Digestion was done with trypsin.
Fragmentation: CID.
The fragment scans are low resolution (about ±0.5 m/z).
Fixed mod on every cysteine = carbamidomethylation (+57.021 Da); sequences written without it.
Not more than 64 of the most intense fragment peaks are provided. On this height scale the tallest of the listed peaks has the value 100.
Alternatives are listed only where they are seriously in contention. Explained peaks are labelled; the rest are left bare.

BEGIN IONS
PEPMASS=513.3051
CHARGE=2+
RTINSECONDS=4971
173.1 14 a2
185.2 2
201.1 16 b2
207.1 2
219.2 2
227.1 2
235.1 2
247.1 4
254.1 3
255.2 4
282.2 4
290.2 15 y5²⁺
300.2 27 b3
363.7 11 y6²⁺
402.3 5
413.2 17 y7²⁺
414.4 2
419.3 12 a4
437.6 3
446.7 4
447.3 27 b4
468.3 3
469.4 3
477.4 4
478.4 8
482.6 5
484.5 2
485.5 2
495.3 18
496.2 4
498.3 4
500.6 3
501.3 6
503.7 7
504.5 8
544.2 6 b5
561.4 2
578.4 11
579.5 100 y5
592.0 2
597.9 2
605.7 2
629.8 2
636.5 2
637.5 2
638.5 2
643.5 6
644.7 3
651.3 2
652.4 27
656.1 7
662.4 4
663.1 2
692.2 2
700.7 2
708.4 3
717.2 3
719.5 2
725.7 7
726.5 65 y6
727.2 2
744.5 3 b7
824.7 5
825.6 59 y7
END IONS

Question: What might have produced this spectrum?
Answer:
#1 SIVFPTVPR[+10.0083] | high, 99%

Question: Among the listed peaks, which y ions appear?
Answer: y5, y6 and y7.

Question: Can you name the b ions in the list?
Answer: b2, b3, b4, b5 and b7.

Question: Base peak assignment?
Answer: That peak, m/z 579.5, is y5: the last 5 residues (PTVPR), charge 1+.